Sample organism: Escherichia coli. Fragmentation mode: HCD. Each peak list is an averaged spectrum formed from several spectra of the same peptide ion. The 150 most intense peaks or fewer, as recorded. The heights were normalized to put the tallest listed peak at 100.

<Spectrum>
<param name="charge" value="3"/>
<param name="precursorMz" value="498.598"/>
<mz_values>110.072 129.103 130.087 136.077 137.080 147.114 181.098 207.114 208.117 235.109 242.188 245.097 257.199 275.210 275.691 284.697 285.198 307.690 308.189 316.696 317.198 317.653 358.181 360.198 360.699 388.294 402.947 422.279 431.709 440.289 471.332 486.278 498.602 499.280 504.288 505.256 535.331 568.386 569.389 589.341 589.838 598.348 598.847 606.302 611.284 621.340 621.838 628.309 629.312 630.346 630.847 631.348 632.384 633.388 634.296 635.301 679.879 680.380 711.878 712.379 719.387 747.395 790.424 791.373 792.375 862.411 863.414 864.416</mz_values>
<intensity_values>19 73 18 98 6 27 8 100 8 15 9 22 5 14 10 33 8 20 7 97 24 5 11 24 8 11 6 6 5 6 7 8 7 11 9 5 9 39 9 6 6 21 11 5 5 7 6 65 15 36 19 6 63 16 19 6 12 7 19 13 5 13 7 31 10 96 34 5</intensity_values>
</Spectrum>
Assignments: 129.103 is y1-H2O, 130.087 is y1-NH3, 136.077 is Imm-Y, 137.080 is Imm-Y isotope, 147.114 is y1, 207.114 is a2, 208.117 is a2 isotope, 235.109 is b2, 242.188 is int(IK), 245.097 is int(PM[Oxidation]), 257.199 is y2-H2O, 275.210 is y2, 284.697 is y5-CH4SO++, 285.198 is y5-CH4SO++ isotope, 316.696 is y5++, 317.198 is y5++ isotope, 317.653 is b5++, 358.181 is int(PM[Oxidation]I), 388.294 is y3, 431.709 is b7++, 471.332 is y4-CH4SO, 486.278 is int(PM[Oxidation]IK), 498.602 is prec+++, 505.256 is b4, 535.331 is y4, 568.386 is y5-CH4SO, 569.389 is y5-CH4SO isotope, 598.348 is y10-CH4SO++, 598.847 is y10-CH4SO++ isotope, 606.302 is a5, 621.340 is y10-H2O++, 621.838 is y10-H2O++ isotope, 630.346 is y10++, 630.847 is y10++ isotope, 631.348 is y10++ 2nd isotope, 632.384 is y5, 633.388 is y5 isotope, 634.296 is b5, 635.301 is b5 isotope, 679.879 is y11-CH4SO++, 680.380 is y11-CH4SO++ isotope, 711.878 is y11++, 712.379 is y11++ isotope, 747.395 is prec++, 862.411 is b7, 863.414 is b7 isotope, 864.416 is b7 2nd isotope
Possible sequences:
  AYNRELDPM[Oxidation]IKK (0.99)
PTMs: oxidation on M9 | Calculated mass: 1492.7708 Da | Share of listed intensity explained: 79% | Backbone bonds with an ion: 9 of 11 | Taxon: Escherichia coli